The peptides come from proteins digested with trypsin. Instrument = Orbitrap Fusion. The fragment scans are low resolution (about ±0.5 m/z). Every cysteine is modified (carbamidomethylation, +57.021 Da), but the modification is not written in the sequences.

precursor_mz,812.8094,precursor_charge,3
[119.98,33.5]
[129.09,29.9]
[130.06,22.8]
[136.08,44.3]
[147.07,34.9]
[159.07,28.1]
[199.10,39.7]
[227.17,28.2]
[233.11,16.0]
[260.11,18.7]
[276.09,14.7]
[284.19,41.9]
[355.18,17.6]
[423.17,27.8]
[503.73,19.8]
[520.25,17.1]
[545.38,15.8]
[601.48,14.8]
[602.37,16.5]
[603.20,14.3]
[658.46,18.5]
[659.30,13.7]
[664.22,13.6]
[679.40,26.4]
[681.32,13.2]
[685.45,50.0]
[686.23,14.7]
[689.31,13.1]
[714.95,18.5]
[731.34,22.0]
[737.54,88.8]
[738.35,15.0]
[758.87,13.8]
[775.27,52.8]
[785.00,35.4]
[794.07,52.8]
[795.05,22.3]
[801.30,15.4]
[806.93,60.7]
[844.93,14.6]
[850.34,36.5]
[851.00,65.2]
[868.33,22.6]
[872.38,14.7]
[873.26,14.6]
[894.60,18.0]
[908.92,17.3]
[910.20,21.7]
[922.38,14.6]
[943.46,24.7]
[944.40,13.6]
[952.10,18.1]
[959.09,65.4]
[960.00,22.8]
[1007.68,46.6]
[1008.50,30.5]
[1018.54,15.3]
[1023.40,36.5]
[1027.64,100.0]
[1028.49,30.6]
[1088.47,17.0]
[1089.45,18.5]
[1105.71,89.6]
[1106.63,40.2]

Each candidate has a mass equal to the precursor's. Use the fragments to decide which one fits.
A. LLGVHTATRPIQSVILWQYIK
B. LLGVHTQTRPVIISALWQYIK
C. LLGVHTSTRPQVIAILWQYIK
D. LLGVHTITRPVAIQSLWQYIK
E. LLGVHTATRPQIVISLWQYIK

B - LLGVHTQTRPVIISALWQYIK. Matched b and y ions stand at 18 for A, 24 for B, 18 for C, 20 for D and 18 for E.

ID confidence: 0.99
Ions assigned: 1027.64 (y17++), 1105.71 (y19++), 737.54 (y19+++ or y5+), 959.09 (y16++), 851.00 (b16++), 806.93 (prec-H2O+++), 794.07 (y13++ or b15++), 775.27 (y20+++), 685.45 (y17+++), 1007.68 (b18++), 136.08 (Imm-Y), 284.19 (b3+), 199.10 (a2+), 785.00 (b15-H2O++ or y13-H2O++), 147.07 (y1+), 1008.50 (y8+), 129.09 (y1-H2O+), 227.17 (b2+), 159.07 (Imm-W), 423.17 (y3+), 943.46 (b17++), 731.34 (b7-H2O+), 503.73 (b9++), 260.11 (y2+), 658.46 (b12++ or y11-H2O++), 714.95 (b13++), 355.18 (a4+), 908.92 (y15++), 520.25 (b5+), 1018.54 (y17-H2O++), 276.09 (y4++), 844.93 (y14++), 758.87 (b14++)